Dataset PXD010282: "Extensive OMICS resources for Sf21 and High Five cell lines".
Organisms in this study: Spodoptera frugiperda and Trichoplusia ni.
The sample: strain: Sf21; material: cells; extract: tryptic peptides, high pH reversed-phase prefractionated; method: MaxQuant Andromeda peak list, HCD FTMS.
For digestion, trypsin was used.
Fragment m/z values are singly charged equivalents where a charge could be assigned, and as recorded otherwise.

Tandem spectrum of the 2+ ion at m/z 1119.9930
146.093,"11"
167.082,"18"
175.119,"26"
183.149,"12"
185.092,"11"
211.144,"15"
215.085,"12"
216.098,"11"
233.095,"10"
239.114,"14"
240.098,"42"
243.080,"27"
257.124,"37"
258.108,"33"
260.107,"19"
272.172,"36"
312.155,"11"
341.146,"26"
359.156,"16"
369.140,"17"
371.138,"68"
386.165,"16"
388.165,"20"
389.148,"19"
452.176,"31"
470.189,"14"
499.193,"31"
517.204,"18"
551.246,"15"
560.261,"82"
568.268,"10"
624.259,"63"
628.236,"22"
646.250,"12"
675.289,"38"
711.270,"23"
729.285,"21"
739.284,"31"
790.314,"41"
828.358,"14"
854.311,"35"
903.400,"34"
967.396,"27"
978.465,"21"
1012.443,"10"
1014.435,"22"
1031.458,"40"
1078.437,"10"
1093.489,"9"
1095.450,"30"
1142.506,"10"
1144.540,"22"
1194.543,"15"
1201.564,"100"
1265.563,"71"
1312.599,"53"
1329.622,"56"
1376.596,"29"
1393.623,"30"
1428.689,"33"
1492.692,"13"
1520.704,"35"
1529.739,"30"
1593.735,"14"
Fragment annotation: 175.119 y1 +R, 624.259 y6, 739.284 y7 +D, 854.311 y8 +D, 967.396 y9 +I, 1095.450 y10 +Q, 1265.563 y12 +GL, 1393.623 y13 +Q, 1492.692 y14 +V, 1593.735 y15 +T, 389.148 b3 +EMQ, 517.204 b4 +Q, 646.250 b5 +E, 1031.458 b9, 1144.540 b10 +L, 560.261 y6-CH4SO, 675.289 y7-CH4SO, 790.314 y8-CH4SO, 903.400 y9-CH4SO, 1078.437 y10-NH3, 1201.564 y12-CH4SO, 1329.622 y13-CH4SO, 1376.596 y13-NH3, 1428.689 y14-CH4SO, 1529.739 y15-CH4SO, 243.080 b2-H2O, 371.138 b3-H2O, 499.193 b4-H2O, 628.236 b5-H2O, 729.285 b6-H2O, 828.358 b7-H2O, 1014.435 b9-NH3, 233.095 a2, 240.098 int. QE-H2O, 257.124 int. QQ, 258.108 int. QE, 260.107 int. MQ, 341.146 int. QET-H2O, 359.156 int. QET, 386.165 int. QQE, 388.165 int. MQQ
Peptide candidates:
#1 EMQQETVQGLQIDDGGGM(ox)MR | 50%
#2 EMQQETVQGLQIDDGGGMM(ox)R | 50%